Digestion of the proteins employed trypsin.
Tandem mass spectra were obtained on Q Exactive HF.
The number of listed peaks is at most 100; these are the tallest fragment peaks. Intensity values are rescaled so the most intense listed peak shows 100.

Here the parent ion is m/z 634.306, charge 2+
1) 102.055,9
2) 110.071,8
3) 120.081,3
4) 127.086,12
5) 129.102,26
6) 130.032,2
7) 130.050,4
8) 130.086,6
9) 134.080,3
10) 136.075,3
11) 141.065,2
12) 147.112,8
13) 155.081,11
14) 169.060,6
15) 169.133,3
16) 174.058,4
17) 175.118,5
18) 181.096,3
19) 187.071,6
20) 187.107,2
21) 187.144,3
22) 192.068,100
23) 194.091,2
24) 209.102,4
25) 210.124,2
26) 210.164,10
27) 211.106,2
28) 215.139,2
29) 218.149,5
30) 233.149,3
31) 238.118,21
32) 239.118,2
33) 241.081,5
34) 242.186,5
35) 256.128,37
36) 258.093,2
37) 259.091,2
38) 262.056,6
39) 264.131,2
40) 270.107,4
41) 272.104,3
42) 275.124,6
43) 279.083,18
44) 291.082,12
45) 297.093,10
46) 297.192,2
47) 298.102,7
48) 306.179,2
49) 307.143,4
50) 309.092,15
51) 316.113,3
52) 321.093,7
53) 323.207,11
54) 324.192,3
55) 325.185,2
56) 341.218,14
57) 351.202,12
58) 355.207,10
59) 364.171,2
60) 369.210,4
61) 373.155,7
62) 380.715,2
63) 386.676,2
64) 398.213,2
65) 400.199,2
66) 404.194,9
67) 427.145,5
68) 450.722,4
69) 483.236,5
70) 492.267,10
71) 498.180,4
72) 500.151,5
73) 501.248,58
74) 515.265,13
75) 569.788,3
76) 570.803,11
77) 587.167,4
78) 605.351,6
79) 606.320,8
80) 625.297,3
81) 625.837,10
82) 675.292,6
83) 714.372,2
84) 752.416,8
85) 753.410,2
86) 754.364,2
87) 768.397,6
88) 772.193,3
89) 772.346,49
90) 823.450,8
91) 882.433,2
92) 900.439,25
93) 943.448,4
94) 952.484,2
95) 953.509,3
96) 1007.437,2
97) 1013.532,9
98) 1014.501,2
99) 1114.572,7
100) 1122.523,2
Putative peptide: EGEEAFIHHAK, 90%
Modifications: none
Elemental formula: C56H82N16O18
Share of listed intensity explained: 18%
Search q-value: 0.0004
Fragment annotation:
102.055 → a1
110.071 → imm(H)
120.081 → imm(F)
129.102 → y1-H2O
130.086 → y1-NH3
147.112 → y1
169.060 → b2-H2O
187.071 → b2
218.149 → y2
298.102 → b3-H2O
316.113 → b3
355.207 → y3
427.145 → b4-H2O
492.267 → y4
498.180 → b5-H2O
569.788 → y10++
605.351 → y5
625.297 → precursor-H2O++
752.416 → y6
823.450 → y7